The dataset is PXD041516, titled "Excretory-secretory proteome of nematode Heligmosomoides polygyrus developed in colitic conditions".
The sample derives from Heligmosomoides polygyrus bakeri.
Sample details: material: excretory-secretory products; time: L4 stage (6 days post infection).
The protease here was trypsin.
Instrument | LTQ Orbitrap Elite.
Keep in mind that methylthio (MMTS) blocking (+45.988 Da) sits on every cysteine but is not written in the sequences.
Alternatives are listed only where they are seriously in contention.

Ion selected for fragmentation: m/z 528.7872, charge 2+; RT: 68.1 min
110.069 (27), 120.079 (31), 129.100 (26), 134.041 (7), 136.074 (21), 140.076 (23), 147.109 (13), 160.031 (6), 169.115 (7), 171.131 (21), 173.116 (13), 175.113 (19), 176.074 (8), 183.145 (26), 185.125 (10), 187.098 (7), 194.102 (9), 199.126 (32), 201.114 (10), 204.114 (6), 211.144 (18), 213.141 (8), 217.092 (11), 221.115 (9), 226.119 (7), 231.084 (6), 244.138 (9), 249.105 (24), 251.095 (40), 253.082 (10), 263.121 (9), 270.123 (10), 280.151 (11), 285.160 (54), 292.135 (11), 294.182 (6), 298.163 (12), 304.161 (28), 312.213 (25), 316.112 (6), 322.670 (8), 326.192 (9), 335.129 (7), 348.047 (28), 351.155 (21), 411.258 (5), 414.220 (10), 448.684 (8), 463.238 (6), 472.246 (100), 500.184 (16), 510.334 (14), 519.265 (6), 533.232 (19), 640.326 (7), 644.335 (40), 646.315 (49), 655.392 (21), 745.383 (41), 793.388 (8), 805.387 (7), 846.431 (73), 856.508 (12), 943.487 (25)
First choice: LPTVLNDER
Confidence: 0.99
Calculated mass: 1055.5611 Da
Error: -1.2 ppm
Cleavages seen: 6 of 8
Taxon: Heligmosomoides polygyrus
What each peak is: 472.246: y8++, 846.431: y7, 646.315: y5, 745.383: y6, 304.161: y2, 943.487: y8, 533.232: y4, 211.144: b2, 640.326: internal PTVLND, 463.238: y8-H2O++, 294.182: b3-H2O, 411.258: b4